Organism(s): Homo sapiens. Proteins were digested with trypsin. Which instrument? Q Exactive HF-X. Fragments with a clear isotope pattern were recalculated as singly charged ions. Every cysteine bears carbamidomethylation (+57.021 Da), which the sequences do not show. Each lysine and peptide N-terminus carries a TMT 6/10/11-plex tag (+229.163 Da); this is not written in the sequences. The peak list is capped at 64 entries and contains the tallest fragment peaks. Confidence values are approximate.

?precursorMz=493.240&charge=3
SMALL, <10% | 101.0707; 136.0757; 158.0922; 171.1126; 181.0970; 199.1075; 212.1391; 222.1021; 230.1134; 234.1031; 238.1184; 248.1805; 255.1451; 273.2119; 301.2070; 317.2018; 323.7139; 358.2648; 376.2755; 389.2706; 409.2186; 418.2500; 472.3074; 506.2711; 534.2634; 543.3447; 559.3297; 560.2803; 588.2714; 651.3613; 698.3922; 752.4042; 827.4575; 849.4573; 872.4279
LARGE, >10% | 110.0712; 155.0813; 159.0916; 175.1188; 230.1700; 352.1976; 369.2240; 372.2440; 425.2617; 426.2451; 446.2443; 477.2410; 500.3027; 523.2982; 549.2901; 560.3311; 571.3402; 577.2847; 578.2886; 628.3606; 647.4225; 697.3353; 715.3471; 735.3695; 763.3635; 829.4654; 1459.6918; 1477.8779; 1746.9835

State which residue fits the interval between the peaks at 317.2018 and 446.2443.
Between the peaks lies a gap of 129.0425, matching glutamate (E), for which the residue mass is 129.0426.

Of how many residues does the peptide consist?
Number of residues: 10.

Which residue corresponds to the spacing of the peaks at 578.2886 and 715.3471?
The residue matching the gap of 137.0585 is histidine (H), residue mass 137.0589.

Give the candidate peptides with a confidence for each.
SEMWHTQSSR
Conf.: near certain
Next best: nothing close

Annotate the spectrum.
* 101.0707 = imm. Q
* 110.0712 = imm. H
* 158.0922 = y1-NH3
* 159.0916 = imm. W
* 175.1188 = y1
* 230.1700 = cleaved tag
* 317.2018 = b1
* 418.2500 = a2
* 446.2443 = b2
* 477.2410 = y4
* 549.2901 = a3
* 560.2803 = y5-H2O
* 577.2847 = b3
* 578.2886 = y5
* 697.3353 = y6-H2O
* 715.3471 = y6
* 735.3695 = a4
* 763.3635 = b4

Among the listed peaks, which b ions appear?
b1, b2, b3 and b4.

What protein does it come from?
Iron-sulfur clusters transporter ABCB7, mitochondrial (ABCB7, O75027), residues 702 to 711.